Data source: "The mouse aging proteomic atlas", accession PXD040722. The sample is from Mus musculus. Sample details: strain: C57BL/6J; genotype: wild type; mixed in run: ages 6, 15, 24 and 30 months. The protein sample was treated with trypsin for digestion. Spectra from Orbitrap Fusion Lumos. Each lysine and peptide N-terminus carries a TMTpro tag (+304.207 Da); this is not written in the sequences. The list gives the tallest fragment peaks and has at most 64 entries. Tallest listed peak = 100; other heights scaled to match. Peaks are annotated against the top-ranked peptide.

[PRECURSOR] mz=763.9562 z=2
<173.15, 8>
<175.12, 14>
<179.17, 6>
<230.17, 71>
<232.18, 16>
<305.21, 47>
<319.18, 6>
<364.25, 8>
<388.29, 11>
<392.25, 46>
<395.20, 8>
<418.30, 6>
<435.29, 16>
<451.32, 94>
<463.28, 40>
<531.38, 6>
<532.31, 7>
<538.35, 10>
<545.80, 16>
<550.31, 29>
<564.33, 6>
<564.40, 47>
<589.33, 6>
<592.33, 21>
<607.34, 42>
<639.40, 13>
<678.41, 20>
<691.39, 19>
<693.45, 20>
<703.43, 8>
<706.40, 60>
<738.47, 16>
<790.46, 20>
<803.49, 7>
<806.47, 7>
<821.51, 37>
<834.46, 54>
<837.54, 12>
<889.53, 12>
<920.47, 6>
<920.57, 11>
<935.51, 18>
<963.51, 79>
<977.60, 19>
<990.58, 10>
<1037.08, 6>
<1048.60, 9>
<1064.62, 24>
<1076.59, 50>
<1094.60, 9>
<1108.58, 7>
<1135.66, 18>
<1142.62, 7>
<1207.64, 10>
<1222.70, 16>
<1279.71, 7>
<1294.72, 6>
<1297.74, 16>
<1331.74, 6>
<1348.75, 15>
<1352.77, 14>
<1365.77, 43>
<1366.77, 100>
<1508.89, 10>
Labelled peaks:
- y1, 451.32
- y2, 564.40
- y3, 693.45
- y4, 821.51
- y5, 920.57
- y6, 977.60
- y7, 1064.62
- y8, 1135.66
- b1, 392.25
- b2, 463.28
- b3, 550.31
- b4, 607.34
- b5, 706.40
- b6, 834.46
- b7, 963.51
- b8, 1076.59
- y4-H2O, 803.49
- b3-H2O, 532.31
- b4-H2O, 589.33
- a1, 364.25
- a2, 435.29
- a5, 678.41
- a6, 806.47
- a7, 935.51
- a8, 1048.60
- tag ion, 305.21
Candidate sequences:
1. SASGVQELK, 0.99
Modified residues: only the fixed ones | Monoisotopic mass: 1525.8961 Da | Mass error: +1.1 ppm | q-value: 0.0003 | Source protein: Suppressor of tumorigenicity 14 protein homolog (St14, P56677) | Protein positions: 685-693 | Taxon: Mus musculus | Measured neutral mass: 1525.898 Da | Residues the ladder does not order: none